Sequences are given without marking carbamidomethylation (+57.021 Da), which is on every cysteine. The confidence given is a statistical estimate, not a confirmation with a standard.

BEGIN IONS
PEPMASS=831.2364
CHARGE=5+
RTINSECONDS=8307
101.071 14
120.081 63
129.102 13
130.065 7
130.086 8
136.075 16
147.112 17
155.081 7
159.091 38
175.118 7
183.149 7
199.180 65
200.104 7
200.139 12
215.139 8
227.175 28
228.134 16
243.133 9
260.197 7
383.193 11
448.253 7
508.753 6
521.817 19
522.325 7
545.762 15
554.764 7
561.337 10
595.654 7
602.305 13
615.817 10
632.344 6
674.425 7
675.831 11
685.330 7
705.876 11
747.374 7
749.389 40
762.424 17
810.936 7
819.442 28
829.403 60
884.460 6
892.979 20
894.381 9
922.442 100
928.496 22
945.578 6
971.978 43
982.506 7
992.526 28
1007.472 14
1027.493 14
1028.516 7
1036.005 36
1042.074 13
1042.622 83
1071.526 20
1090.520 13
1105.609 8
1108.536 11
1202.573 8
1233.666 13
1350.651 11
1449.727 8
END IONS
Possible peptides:
#1 LLPGLDLNHKQLFFLNFAQVWCGTYRPEYAVNSIK (90%)
Modified residues: only the fixed ones; Precursor error: +0.0 ppm; Intensity explained: 55%; Bonds covered: 9 of 34; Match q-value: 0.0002; From protein: Neprilysin (Mme, Q61391); Species: Mus musculus; Neutral mass: 4151.146 Da
Marked peaks: {"101.07": "Imm-Q", "120.08": "Imm-F", "129.10": "y1-H2O", "130.09": "y1-NH3", "136.08": "Imm-Y", "147.11": "y1", "155.08": "internal PG", "159.09": "Imm-W", "199.18": "a2", "200.10": "internal AQ", "200.14": "internal LN-CO", "227.18": "b2", "228.13": "internal LN", "260.20": "y2", "383.19": "internal PGLD", "749.39": "y13²⁺", "829.40": "y14²⁺", "922.44": "y15²⁺", "971.98": "y16²⁺", "1027.49": "y17-NH3²⁺", "1036.01": "y17²⁺", "1071.53": "y18²⁺", "1105.61": "b19²⁺"}

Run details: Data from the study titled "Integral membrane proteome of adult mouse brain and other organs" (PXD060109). The biological material was derived from Mus musculus. Protease: trypsin.